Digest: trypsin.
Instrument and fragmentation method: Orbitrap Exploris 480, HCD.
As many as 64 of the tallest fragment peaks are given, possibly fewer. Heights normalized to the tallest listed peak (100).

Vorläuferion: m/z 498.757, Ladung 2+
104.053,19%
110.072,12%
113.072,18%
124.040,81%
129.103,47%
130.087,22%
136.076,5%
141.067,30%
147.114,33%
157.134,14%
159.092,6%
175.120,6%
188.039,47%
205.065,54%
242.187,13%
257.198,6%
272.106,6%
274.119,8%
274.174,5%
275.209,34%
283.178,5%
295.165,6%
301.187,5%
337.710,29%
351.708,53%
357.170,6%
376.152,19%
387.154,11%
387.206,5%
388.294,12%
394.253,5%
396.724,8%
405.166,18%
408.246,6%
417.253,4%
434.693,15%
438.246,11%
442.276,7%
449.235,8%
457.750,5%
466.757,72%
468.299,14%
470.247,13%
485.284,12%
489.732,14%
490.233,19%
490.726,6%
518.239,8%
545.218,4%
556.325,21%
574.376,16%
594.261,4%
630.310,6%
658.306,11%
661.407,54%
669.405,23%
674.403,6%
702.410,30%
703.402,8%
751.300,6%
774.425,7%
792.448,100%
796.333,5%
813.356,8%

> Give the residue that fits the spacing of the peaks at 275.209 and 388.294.
The residue mass of leucine or isoleucine (L/I) is 113.084, which matches the gap of 113.085.

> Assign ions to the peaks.
147.114 y1, 275.209 y2, 388.294 y3, 574.376 y4, 661.407 y5, 792.448 y6, 396.724 y6^2+, 470.247 y7^2+, 205.065 b2, 129.103 y1-H2O, 130.087 y1-NH3, 257.198 y2-H2O, 438.246 y7-CH4SO^2+, 141.067 b2-CH4SO, 272.106 b3-CH4SO, 545.218 b5-CH4SO, 658.306 b6-CH4SO, 466.757 p-CH4SO^2+, 387.206 int(SWL), 104.053 imm. M, 159.092 imm. W

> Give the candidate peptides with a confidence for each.
1. GM(+15.99)MSWLKK, firm

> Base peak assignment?
Peak at m/z 792.448, assigned y6: the last 6 residues (MSWLKK), charge 1+.

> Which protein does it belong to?
Ketol-acid reductoisomerase (NADP(+)) (ilvC, A0A4P6I1G9, Solidesulfovibrio carbinolicus), residues 322 to 329.